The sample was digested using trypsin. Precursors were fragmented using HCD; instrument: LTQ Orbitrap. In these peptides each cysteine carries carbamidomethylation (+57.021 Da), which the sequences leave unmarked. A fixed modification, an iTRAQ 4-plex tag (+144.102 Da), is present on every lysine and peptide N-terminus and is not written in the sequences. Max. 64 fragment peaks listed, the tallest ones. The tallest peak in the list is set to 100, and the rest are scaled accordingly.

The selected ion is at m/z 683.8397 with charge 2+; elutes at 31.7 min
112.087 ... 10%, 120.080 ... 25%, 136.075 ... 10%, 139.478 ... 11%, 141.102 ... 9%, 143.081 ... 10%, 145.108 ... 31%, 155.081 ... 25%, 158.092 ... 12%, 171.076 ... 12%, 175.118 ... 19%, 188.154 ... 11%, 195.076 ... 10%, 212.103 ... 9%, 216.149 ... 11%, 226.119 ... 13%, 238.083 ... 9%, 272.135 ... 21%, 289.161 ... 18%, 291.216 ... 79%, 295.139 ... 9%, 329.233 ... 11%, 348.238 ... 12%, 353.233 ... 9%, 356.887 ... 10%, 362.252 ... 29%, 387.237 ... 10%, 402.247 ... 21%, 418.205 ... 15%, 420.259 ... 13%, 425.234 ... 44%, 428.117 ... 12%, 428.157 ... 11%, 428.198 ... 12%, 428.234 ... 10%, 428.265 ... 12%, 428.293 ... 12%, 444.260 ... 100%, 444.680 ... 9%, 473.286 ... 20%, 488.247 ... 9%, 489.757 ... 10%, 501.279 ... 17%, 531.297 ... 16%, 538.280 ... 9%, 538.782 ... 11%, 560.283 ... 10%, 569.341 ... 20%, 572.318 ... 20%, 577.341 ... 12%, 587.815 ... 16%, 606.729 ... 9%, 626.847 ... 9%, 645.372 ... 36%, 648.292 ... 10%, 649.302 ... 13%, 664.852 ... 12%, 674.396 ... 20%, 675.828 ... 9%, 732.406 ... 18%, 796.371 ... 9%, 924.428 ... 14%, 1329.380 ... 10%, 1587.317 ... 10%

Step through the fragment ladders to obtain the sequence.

With a charge of 2+, the precursor at m/z 683.8397 amounts to 1365.665 Da as a neutral molecule.

With water plus a proton (19.018) as the starting point, the y ladder from the C-terminus reads:
y1 175.118: +156.100 = R
y2 289.161: +114.043 = N
y3 418.205: +129.044 = E
y5 648.292: +230.087 = a gap that fits E + T (order open)
Gap from the last y ion to MH+: 718.38 = a gap (residues unknown)

b ions, from the N-terminus, starting at a proton (1.007):
b1 216.149: +215.142 = A with the terminal +144.10
b2 329.233: +113.084 = L/I
b3 444.260: +115.027 = D
b4 501.279: +57.019 = G
b5 572.318: +71.039 = A

The complement of y 648.292 lies 147.07 from b 572.318: F

What the steps support is ALDGAF[230.087 Da]ENR; they leave the rest open. Each L may be isoleucine.

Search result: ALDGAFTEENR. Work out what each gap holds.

TE weighs 230.090, for the gap of 230.087.
The whole peptide comes to 1365.665 Da, against 1365.665 measured.

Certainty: very strong
Explained peaks: {"imm(R-17)": 112.087, "imm(F)": 120.080, "whole tag": 145.108, "y1-17": 158.092, "y1": 175.118, "a1": 188.154, "b1": 216.149, "y2-17": 272.135, "y2": 289.161, "b2": 329.233, "y3": 418.205, "b3": 444.260, "a4": 473.286, "b4": 501.279, "b5": 572.318, "y5": 648.292}